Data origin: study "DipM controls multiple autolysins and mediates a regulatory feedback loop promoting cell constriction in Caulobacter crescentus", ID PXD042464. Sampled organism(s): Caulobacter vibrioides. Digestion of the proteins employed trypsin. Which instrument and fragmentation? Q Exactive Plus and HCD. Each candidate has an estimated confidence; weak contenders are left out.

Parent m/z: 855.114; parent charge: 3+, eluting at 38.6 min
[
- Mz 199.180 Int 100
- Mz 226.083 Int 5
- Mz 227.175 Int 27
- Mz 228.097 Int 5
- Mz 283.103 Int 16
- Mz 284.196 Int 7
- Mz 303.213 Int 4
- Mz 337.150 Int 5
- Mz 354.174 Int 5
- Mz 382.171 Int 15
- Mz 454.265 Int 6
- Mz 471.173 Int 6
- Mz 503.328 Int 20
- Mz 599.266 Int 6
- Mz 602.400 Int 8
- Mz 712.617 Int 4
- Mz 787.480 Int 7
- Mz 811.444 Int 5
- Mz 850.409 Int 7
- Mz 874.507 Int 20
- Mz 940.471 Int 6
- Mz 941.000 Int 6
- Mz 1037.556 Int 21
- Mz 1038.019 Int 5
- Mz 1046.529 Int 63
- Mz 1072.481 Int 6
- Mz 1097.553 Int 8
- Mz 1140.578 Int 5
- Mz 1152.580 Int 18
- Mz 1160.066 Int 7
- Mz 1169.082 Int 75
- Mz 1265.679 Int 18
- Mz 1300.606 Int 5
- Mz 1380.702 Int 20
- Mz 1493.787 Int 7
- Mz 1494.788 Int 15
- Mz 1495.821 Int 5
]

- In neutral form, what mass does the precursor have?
  The neutral mass is 2562.320 Da, from (m/z − 1.00728) × 3.

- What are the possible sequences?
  {"LIGSTPDEEKLDLDYSNAVTVKR": "firm"}

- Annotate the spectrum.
  199.180 = a2, 227.175 = b2, 284.196 = b3, 303.213 = y2, 454.265 = b5-H2O, 471.173 = internal-PDEE, 503.328 = y4, 599.266 = internal-PDEEK, 602.400 = y5, 787.480 = y7, 811.444 = y14 2+, 874.507 = y8, 1037.556 = y9, 1038.019 = y18-NH3 2+, 1046.529 = y18 2+, 1140.578 = y20 2+, 1152.580 = y10, 1160.066 = y21-H2O 2+, 1169.082 = y21 2+, 1265.679 = y11, 1380.702 = y12, 1493.787 = y13

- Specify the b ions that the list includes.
  b2 and b3.

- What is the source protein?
  DEAD-box ATP-dependent RNA helicase RhpA (rhlB, A0A0H3C8I9), residues 364 to 386.